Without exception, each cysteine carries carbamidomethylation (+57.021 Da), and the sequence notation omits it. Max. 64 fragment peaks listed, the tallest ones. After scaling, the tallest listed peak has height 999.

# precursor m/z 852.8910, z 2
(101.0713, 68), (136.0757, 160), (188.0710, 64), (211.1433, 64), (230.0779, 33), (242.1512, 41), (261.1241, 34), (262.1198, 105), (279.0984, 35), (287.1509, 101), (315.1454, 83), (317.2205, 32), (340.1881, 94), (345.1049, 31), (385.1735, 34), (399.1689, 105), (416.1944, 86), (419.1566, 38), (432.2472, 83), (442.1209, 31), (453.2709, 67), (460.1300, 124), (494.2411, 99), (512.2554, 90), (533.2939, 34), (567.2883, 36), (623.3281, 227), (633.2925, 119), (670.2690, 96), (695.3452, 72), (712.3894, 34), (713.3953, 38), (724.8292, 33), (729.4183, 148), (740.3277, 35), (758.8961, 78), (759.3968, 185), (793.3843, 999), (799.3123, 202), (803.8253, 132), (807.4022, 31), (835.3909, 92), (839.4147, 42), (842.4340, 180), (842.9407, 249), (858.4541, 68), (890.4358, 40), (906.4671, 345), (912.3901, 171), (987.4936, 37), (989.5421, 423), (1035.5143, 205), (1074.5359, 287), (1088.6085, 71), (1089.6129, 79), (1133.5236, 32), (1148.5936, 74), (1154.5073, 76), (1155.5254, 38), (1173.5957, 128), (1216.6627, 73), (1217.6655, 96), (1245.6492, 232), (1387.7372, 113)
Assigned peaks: y5 = 567.2883 | y7 = 793.3843 | y8 = 906.4671 | y9 = 1035.5143 | y10 = 1148.5936 | y11 = 1245.6492 | y11++ = 623.3281 | b3 = 230.0779 | b4 = 345.1049 | b5 = 460.1300 | b7 = 670.2690 | b8 = 799.3123 | b9 = 912.3901 | b5-H2O = 442.1209 | internal-PLE = 340.1881 | internal-PEGT = 385.1735 | internal-PLEL = 453.2709
Leading candidate: GGDDDPLELPEGTSFR
Assignment confidence: 0.99
Calculated monoisotopic mass: 1703.7639 Da
Error: +2.1 ppm
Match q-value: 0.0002
Species: Rattus norvegicus
Precursor neutral mass: 1703.767 Da
Residues whose order the peaks leave open: G1-D3, P10-E11, G12-R16

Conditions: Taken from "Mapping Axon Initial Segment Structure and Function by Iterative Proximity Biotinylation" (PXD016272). Sample species: Rattus norvegicus. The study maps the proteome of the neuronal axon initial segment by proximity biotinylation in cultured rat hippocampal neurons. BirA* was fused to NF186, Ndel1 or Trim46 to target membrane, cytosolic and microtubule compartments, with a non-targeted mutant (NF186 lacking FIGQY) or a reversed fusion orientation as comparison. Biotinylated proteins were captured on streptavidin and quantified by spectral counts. Conditions of this sample: strain: Sprague-Dawley; material: primary hippocampal neurons; extract: streptavidin pull-down of biotinylated proteins. The digesting enzyme was trypsin. Fragmentation was done with HCD.